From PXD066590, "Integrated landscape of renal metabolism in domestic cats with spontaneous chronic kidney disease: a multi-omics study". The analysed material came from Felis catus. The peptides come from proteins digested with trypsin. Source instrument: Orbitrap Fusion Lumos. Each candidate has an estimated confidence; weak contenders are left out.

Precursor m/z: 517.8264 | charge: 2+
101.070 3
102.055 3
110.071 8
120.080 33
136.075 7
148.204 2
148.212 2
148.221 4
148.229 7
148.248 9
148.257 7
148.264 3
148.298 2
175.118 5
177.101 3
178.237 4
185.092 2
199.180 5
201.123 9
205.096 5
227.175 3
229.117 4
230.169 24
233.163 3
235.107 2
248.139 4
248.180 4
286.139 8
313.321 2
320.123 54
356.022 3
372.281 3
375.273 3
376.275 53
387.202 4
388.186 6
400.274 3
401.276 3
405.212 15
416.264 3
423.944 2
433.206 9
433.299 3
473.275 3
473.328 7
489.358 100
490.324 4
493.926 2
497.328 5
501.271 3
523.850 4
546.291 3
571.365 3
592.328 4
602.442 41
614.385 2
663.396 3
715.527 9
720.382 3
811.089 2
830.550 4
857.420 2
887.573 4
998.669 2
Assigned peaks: y1 at 376.275; y2 at 489.358; y3 at 602.442; y4 at 715.527; y5 at 830.550; y6 at 887.573; b2 at 205.096; b3 at 320.123; b4 at 433.206; b5 at 546.291; a2 at 177.101; a4 at 405.212; internal LI-CO at 199.180; internal DL-CO at 201.123; internal LI at 227.175; internal DL at 229.117; internal GDL at 286.139; imm(F) at 120.080; intact tag at 230.169
Proposed sequence: FGDLILK[TMT6plex]
Confidence in the match: confident
Other candidates: none found
Mods: a TMT 6/10/11-plex tag on K7
Calculated monoisotopic mass: 1033.6375 Da
Error: +0.7 ppm
Matched intensity: 70%
Bond coverage: 6 of 6
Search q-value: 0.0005
Observed mass: 1033.638 Da
Residues whose order the peaks leave open: none